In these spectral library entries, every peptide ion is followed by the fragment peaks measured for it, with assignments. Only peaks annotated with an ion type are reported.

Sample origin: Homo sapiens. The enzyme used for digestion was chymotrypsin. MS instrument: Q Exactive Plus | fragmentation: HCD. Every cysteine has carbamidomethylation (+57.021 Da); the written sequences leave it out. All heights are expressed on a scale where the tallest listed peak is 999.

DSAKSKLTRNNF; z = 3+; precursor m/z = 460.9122
120.081	999 [immonium F]
166.086	308 [y1]
175.071	622 [a2]
185.056	152 [b2-H2O]
200.139	227 [int. AK]
203.066	343 [b2]
216.133	104 [int. KS]
256.092	75 [b3-H2O]
356.703	84 [b7-H2O++]
422.570	315 [y11+++]
454.909	134 [prec-H2O+++]
455.240	288 [prec-NH3+++]
490.270	122 [y8++]
542.299	68 [b10-H2O++]
545.803	92 [y9-NH3++]
550.271	104 [y4]
551.306	194 [b10++]
554.317	272 [y9++]
581.318	153 [y10-NH3++]
589.836	376 [y10++]
599.320	85 [b6-H2O]
599.812	159 [b11-NH3++]
600.309	181 [b11-NH3++ iso1]
608.326	284 [b11++]
633.351	109 [y11++]
651.320	572 [y5]
764.404	273 [y6]
892.493	69 [y7]
979.530	145 [y8]
Conf.: very high, 99%

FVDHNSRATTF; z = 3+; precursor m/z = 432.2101
110.071	97 [immonium H]
120.081	999 [immonium F]
166.086	262 [y1]
219.149	187 [a2]
225.098	22 [int. DH-CO]
247.143	36 [b2]
253.092	67 [int. DH]
267.133	28 [y2]
428.706	45 [b7++]
464.224	31 [b8++]
467.229	42 [y8++]
505.743	53 [b9-H2O++]
514.747	91 [b9++]
515.739	22 [y9-H2O++]
524.741	50 [y9++]
556.267	43 [b10-H2O++]
565.277	58 [b10++]
574.274	38 [y10++]
682.349	24 [y6]
796.395	65 [y7]
Conf.: very high, 99%